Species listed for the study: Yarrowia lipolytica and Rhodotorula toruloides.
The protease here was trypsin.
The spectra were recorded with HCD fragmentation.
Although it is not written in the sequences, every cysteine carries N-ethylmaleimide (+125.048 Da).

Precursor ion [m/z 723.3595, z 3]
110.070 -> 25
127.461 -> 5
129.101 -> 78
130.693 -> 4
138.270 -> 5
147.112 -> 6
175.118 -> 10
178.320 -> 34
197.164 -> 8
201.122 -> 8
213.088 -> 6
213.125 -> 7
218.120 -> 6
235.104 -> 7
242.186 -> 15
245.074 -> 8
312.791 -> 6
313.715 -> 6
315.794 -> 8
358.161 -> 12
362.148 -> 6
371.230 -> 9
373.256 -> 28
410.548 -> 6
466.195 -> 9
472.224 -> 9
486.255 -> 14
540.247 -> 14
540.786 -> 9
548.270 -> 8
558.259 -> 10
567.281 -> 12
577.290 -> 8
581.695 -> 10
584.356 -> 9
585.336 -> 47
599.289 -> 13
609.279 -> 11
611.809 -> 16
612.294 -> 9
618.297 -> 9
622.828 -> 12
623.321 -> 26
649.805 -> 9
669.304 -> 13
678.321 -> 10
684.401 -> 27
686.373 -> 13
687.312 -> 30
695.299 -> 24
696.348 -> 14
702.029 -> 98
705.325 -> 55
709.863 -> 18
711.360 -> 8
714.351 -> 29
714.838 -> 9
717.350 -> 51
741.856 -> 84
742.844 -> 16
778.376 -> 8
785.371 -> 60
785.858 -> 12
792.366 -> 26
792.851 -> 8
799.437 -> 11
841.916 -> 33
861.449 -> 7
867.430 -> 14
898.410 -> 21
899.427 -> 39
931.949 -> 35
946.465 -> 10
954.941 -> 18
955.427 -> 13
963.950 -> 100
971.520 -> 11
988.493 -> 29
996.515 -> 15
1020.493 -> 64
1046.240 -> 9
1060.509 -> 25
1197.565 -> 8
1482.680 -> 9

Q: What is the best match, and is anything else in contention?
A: KLEDLSPSTHNM[Oxidation]DVPN[Deamidated]VVR
P(correct): 99%

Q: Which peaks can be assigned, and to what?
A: 110.070 is immonium H; 175.118 is y1; 201.122 is int(LS); 213.088 is int(PN[Deamidated]); 242.186 is b2; 358.161 is int(LED); 371.230 is b3; 373.256 is y3; 486.255 is b4; 585.336 is y5; 599.289 is y10²⁺; 611.809 is b11²⁺; 649.805 is y11²⁺; 684.401 is y6; 686.373 is b6; 702.029 is prec-CH4SO³⁺; 717.350 is prec-H2O³⁺; 741.856 is y13²⁺; 742.844 is b13²⁺; 785.371 is y14²⁺; 792.366 is b14²⁺; 799.437 is y7; 841.916 is y15²⁺; 867.430 is y16-CH4SO²⁺; 898.410 is b16²⁺; 899.427 is y16²⁺; 931.949 is y17-CH4SO²⁺; 946.465 is y8; 954.941 is y17-H2O²⁺; 955.427 is y17-NH3²⁺; 963.950 is y17²⁺; 971.520 is b9; 988.493 is b18-H2O²⁺; 996.515 is y9-CH4SO; 1020.493 is y18²⁺; 1060.509 is y9; 1197.565 is y10; 1482.680 is y13

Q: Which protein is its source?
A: Translation initiation factor 5A (Rt10032_c22g6560, A0A511KQB3, Rhodotorula toruloides), residues 49 to 67 (shared; other genes: 3).